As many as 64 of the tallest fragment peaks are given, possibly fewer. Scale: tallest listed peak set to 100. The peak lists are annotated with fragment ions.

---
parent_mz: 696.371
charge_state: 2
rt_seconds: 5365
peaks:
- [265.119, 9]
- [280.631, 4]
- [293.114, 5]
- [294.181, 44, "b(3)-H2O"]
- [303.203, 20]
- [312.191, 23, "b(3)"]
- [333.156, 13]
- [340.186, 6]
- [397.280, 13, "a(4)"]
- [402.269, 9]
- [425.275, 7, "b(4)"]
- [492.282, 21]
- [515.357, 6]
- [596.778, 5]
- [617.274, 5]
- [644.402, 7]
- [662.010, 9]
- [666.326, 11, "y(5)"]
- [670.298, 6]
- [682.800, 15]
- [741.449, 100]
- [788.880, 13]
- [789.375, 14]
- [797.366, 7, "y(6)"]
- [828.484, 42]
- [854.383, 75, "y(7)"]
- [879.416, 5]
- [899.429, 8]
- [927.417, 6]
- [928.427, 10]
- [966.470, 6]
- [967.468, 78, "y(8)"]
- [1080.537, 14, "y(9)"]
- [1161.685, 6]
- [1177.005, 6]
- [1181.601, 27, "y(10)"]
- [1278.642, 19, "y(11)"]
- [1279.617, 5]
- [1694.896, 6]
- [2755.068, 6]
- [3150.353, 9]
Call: IPTILGMEQFSR [confident]
Monoisotopic mass: 1390.7279 Da; Bond coverage: 7 of 11; Organism: Priestia megaterium; Precursor neutral mass: 1390.727 Da; Order not shown by the fragments: E8-R12

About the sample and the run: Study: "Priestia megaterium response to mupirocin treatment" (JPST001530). organism=Priestia megaterium NBRC 15308 = ATCC 14581. Sample conditions: strain: NBRC 15308 (ATCC 14581). Protease used: trypsin. Acquired on Q Exactive.